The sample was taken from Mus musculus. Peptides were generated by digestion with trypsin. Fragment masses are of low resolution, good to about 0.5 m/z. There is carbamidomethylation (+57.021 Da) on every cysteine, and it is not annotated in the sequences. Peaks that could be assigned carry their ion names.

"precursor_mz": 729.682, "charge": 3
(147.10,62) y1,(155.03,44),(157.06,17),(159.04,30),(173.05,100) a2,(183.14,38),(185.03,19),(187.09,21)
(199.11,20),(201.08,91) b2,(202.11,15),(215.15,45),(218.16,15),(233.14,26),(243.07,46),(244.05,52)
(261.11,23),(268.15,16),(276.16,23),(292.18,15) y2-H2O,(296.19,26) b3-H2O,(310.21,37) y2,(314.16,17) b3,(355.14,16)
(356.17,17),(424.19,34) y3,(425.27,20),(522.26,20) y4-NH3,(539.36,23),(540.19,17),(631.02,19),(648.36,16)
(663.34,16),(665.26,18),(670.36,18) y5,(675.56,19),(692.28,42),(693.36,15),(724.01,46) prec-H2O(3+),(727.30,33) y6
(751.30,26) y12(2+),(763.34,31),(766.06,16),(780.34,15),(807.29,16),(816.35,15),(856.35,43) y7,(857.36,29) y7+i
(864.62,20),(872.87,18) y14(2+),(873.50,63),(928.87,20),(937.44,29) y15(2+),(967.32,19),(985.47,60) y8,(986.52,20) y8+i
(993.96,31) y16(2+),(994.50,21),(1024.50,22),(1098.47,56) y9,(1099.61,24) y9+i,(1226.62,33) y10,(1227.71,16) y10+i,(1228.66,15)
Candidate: EALENEFKKLEEGMDNYK
Confidence: very strong
Elemental formula: C95H147N23O34S; Backbone bonds with an ion: 13 of 17; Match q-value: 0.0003; Protein's organism: Mus musculus; Measured neutral mass: 2186.024 Da